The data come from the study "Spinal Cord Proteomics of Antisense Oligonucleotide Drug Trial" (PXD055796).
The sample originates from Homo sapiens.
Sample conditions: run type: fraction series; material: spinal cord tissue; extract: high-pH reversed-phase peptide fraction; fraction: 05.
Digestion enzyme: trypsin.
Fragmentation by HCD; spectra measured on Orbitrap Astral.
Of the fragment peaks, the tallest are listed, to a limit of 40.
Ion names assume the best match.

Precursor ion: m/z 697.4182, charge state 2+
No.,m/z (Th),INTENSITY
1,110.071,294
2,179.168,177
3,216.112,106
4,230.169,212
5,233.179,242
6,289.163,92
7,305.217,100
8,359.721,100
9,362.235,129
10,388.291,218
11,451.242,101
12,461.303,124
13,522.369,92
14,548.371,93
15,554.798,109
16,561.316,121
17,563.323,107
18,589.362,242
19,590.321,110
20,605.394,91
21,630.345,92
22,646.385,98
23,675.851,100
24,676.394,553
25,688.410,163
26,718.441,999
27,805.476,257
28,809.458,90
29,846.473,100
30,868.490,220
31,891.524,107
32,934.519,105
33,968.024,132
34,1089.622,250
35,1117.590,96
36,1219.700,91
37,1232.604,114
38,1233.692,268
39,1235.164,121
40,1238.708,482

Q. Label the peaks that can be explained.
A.
548.371  y2
605.394  y3
718.441  y4
359.721  y4 2+
805.476  y5
362.235  b1
589.362  b4
676.394  b5
688.410  precursor-H2O 2+

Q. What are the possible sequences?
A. (tmtpro)-GGLGSP(ox)GPK(tmtpro), 0.90

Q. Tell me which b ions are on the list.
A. b1, b4 and b5.

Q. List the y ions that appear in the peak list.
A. y2, y3, y4 and y5.

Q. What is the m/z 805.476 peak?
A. Peak m/z 805.476 -> y5: the last 5 residues (SPGPK), charge 1+.